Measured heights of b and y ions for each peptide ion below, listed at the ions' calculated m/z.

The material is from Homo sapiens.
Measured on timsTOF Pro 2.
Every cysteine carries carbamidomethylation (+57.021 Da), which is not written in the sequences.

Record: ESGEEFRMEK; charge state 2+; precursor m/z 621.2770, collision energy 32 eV
274.103 599 b(3)
407.196 561 y(3)
563.297 64 y(4)
710.365 470 y(5)
839.408 999 y(6)
966.399 148 b(8)
968.451 522 y(7)
1025.472 135 y(8)
1095.441 470 b(9)
1112.504 180 y(9)

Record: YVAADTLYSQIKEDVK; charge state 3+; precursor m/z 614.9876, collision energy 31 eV
246.181 107 y(2)
263.139 317 b(2)
334.176 98 b(3)
361.208 98 y(3)
490.251 482 y(4)
520.240 303 b(5)
555.295 361 y(9)++
611.838 294 y(10)++
618.346 375 y(5)
662.361 178 y(11)++
719.875 468 y(12)++
731.430 343 y(6)
755.393 299 y(13)++
790.912 999 y(14)++
840.446 170 y(15)++
859.488 107 y(7)
946.520 201 y(8)
1109.584 290 y(9)
1222.668 205 y(10)
1323.715 103 y(11)

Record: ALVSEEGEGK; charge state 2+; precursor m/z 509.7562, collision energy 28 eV
390.198 91 y(4)
500.271 77 b(5)
519.241 117 y(5)
629.314 119 b(6)
648.284 376 y(6)
686.336 137 b(7)
735.316 999 y(7)
815.378 19 b(8)
834.384 599 y(8)
947.468 83 y(9)